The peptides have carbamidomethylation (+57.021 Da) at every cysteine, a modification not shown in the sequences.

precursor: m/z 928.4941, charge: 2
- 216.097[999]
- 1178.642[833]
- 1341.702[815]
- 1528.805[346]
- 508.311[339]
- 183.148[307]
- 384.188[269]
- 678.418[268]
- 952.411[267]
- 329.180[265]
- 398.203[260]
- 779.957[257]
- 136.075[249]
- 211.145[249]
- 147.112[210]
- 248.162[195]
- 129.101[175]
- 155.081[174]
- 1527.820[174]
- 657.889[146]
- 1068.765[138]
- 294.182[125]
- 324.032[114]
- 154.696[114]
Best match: TNISVYGNELSGIFITK
Match confidence: 99%
Formula: C84H134N20O27
Monoisotopic mass: 1854.9727 Da
Mass error: +0.5 ppm
Explained intensity: 66%
Backbone bonds with an ion: 8 of 16
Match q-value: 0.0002
From protein: Hypothetical lipoprotein (Fjoh_1084, A5FL08)
Protein's organism: Flavobacterium johnsoniae
Observed mass: 1854.974 Da
Residues whose order the peaks leave open: T1-N2, S4-V5, G7-S11, G12-I13, F14-I15
Annotated peaks: y1-H2O 129.101; imm Y 136.075; y1 147.112; b2 216.097; y2 248.162; b3 329.180; b4-H2O 398.203; y4 508.311; y6 678.418; y11 1178.642; y12 1341.702; y14 1527.820

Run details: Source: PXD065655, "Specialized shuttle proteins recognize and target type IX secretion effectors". The specimen is from Flavobacterium johnsoniae. Sample conditions: strain: CJ1827 (streptomycin-resistant derivative of ATCC 17061); material: cell lysate; medium: Casitone Yeast Extract (CYE); extract: anti-GFP co-immunoprecipitation after DSSO cross-linking. The protease used was trypsin. Mass spectrometer used: Q Exactive Plus. Note that fragments of known charge are reported as if singly charged.